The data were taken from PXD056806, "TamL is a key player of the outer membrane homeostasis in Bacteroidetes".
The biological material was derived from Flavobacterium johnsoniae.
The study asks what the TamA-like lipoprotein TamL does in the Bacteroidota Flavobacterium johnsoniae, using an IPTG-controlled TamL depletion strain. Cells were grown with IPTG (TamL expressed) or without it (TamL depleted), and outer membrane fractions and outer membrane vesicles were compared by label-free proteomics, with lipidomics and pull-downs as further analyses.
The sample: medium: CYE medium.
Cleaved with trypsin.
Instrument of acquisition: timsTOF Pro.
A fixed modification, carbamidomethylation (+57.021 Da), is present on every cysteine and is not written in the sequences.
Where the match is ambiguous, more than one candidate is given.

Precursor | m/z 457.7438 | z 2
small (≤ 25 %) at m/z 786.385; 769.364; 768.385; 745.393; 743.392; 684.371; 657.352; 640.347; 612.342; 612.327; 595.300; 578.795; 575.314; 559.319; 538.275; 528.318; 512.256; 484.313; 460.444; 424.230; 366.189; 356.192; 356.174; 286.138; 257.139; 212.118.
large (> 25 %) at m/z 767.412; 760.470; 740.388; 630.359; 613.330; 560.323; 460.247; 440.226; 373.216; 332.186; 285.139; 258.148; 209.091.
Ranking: {"FHAVGAGQK": "high, 99%"}
Precursor error: -4.3 ppm | Explained intensity: 50% | Backbone bonds with an ion: 7 of 8 | Protein's organism: Flavobacterium johnsoniae | Order not fixed by the main ion series: G7-Q8
What each peak is: 257.139 a2, 258.148 y2-NH3, 285.139 b2, 332.186 y3, 356.174 b3, 460.247 y5, 512.256 b5, 559.319 y6, 613.330 y7-NH3, 630.359 y7, 740.388 a8, 767.412 y8, 768.385 b8